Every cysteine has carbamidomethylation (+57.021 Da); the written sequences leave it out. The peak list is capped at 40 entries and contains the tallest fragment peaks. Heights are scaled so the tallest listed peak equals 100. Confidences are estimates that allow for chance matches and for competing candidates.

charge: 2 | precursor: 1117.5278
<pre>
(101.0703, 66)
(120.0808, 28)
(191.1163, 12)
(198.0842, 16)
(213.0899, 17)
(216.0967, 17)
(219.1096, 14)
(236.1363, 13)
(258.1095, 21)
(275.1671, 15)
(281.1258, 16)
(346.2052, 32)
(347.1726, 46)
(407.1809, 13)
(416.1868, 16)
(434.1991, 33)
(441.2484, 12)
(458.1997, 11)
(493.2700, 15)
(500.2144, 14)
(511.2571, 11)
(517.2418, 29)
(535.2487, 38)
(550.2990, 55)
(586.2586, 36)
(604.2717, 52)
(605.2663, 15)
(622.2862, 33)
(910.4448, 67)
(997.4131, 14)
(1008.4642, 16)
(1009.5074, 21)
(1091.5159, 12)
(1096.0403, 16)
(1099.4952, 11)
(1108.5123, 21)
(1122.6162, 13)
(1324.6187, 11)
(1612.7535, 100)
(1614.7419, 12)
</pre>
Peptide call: FAQSTSPDYDLVSCIGFAQK
Conf.: 0.99
Theoretical neutral mass: 2233.0361 Da; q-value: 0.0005; Species: Haloferax mediterranei; Residues the ladder does not order: F1-A2, P7-Y9, S13-I15, Q19-K20
Assigned peaks:
<pre>
(101.0703, 66) = imm. Q
(120.0808, 28) = imm. F
(191.1163, 12) = a2
(198.0842, 16) = internal QS-H2O
(213.0899, 17) = ?
(216.0967, 17) = internal QS
(219.1096, 14) = b2
(236.1363, 13) = ?
(258.1095, 21) = ?
(275.1671, 15) = y2
(281.1258, 16) = ?
(346.2052, 32) = y3
(347.1726, 46) = b3
(407.1809, 13) = ?
(416.1868, 16) = b4-H2O
(434.1991, 33) = b4
(441.2484, 12) = ?
(458.1997, 11) = ?
(493.2700, 15) = y4
(500.2144, 14) = ?
(511.2571, 11) = ?
(517.2418, 29) = b5-H2O
(535.2487, 38) = b5
(550.2990, 55) = y5
(586.2586, 36) = ?
(604.2717, 52) = b6-H2O
(605.2663, 15) = b6-NH3
(622.2862, 33) = b6
(910.4448, 67) = y8
(997.4131, 14) = b9
(1008.4642, 16) = y18 2+
(1009.5074, 21) = y9
(1091.5159, 12) = ?
(1096.0403, 16) = ?
(1099.4952, 11) = ?
(1108.5123, 21) = prec-H2O 2+
(1122.6162, 13) = y10
(1324.6187, 11) = b12
(1612.7535, 100) = y14
(1614.7419, 12) = ?
</pre>

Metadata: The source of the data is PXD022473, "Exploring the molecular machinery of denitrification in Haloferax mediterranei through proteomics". The sample was taken from Haloferax mediterranei ATCC 33500. Sample details: strain: R-4 (ATCC 33500); material: membrane fraction (detergent micelles); genotype: wild type; treatment: anaerobic with 50 mM nitrate (denitrifying); time: 6 days anaerobic incubation; medium: 20% salt water with 0.5% yeast extract; extract: Triton X-100 solubilised membrane proteins; method: reversed-phase peptide LC, positive ESI QTOF, Auto MS/MS. Digestion of the proteins employed trypsin. For these spectra the fragmentation method was CID.